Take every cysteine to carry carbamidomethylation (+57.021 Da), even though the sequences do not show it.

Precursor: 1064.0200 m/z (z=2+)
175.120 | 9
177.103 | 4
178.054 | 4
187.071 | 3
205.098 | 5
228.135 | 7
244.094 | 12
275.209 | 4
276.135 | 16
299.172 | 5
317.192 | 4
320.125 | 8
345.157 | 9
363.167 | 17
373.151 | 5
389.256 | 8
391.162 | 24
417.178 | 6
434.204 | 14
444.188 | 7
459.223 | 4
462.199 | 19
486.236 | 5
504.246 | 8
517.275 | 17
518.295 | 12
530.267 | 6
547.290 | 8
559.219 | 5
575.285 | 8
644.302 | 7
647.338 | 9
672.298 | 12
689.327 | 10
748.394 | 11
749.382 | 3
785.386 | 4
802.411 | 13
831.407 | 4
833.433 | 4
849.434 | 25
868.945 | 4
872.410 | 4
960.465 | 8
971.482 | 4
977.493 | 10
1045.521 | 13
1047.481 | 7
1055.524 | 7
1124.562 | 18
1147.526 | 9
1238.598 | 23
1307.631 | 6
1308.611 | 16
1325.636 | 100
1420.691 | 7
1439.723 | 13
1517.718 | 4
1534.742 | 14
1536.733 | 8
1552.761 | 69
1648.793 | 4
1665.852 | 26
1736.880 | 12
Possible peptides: {"ADGFALNISNFQTTEENKK": "99%"}
Mods: none | Chemical formula: C92H143N25O33 | Mass error: -1.2 ppm | Explained intensity: 76% | Bond coverage: 15 of 18 | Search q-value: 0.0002 | Source protein: Glucanase (cenA1, A0ABY3Z663) | Protein positions: 243-261 | Organism: Streptomyces rimosus | Neutral mass: 2126.025 Da | Order taken from the database: A1-D2
Fragment matches: 1325.636 [y11], 1552.761 [y13], 1665.852 [y14], 849.434 [y7], 391.162 [b4], 1238.598 [y10], 462.199 [b5], 1124.562 [y9], 363.167 [a4], 1308.611 [y11-NH3], 276.135 [int. FQ], 1534.742 [y13-H2O], 434.204 [a5], 802.411 [b8], 672.298 [b7-NH3], 244.094 [b3], 518.295 [y4], 1736.880 [y15], 977.493 [y8], 689.327 [b7], 647.338 [y5], 547.290 [a6], 575.285 [b6], 960.465 [y8-NH3], 389.256 [y3], 320.125 [int. DGF], 228.135 [int. LN], 444.188 [b5-H2O], 1307.631 [y11-H2O], 373.151 [b4-H2O], 205.098 [int. GF], 299.172 [int. ALN], 833.433 [y14++], 177.103 [int. GF-CO], 275.209 [y2], 872.410 [b9-NH3], 868.945 [y15++], 785.386 [b8-NH3], 187.071 [b2]

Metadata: The sample derives from Streptomyces rimosus subsp. rimosus. Experimental condition: material: cells. The protein sample was treated with trypsin for digestion. Instrument: Q Exactive HF. Multiply charged fragments may be listed at their singly charged m/z, since the data were charge-deconvoluted.